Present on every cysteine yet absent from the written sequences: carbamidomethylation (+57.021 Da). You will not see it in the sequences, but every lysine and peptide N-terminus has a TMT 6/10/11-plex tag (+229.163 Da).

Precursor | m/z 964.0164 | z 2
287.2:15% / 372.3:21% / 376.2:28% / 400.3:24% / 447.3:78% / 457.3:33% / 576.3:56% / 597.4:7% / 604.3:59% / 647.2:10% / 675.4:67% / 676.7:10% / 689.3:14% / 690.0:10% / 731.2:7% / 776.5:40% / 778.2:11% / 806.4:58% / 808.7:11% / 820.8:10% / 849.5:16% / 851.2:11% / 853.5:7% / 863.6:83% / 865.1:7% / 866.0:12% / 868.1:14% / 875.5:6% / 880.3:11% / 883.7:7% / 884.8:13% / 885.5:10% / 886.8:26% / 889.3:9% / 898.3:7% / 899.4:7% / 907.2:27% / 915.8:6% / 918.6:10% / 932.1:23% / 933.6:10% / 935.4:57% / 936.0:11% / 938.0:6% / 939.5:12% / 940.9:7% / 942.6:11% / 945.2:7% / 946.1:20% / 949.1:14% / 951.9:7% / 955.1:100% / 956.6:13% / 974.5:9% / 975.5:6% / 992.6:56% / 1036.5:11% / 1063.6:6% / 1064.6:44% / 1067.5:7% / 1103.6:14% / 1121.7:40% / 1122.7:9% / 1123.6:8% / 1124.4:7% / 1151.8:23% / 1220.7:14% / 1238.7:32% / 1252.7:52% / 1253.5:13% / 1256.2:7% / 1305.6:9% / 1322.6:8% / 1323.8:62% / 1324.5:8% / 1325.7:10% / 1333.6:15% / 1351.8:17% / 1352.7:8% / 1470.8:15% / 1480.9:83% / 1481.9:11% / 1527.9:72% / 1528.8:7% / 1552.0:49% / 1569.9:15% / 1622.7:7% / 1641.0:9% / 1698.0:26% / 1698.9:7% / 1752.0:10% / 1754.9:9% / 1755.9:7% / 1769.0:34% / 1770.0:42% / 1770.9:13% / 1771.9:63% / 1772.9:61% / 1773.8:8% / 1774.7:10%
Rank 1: GIGFAMEESSLEAK
How sure: 99%
Modifications: only the fixed ones | Elemental formula: C79[13C]8H141N17[15N]2O27S | Monoisotopic mass: 1926.0174 Da | Mass error: +0.4 ppm | Share of listed intensity explained: 62% | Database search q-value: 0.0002 | Protein match: FHA domain-containing protein (PAPYR_3376, A0ABQ8UMF7) | Location: 247-260 | Observed mass: 1926.018 Da | Stretches of unproven order: none
Peak labels: 287.2 [b1], 372.3 [a2], 376.2 [y1], 400.3 [b2], 447.3 [y2], 457.3 [b3], 576.3 [y3], 604.3 [b4], 675.4 [b5], 689.3 [y4], 776.5 [y5], 806.4 [b6], 863.6 [y6], 935.4 [b7], 955.1 [prec-H2O(2+)], 992.6 [y7], 1064.6 [b8], 1103.6 [y8-H2O], 1121.7 [y8], 1122.7 [y8 iso1], 1151.8 [b9], 1220.7 [b10-H2O], 1238.7 [b10], 1252.7 [y9], 1305.6 [y10-H2O], 1323.8 [y10], 1333.6 [b11-H2O], 1351.8 [b11], 1352.7 [b11 iso1], 1470.8 [y11], 1480.9 [b12], 1481.9 [b12 iso1], 1527.9 [y12], 1528.8 [y12 iso1], 1552.0 [b13], 1641.0 [y13]

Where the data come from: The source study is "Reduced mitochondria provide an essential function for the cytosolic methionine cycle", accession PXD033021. Species: Paratrimastix pyriformis. Proteins were digested with trypsin. Instrument: Orbitrap Fusion; fragmentation: CID. Expect fragment mass errors of up to 0.5 m/z.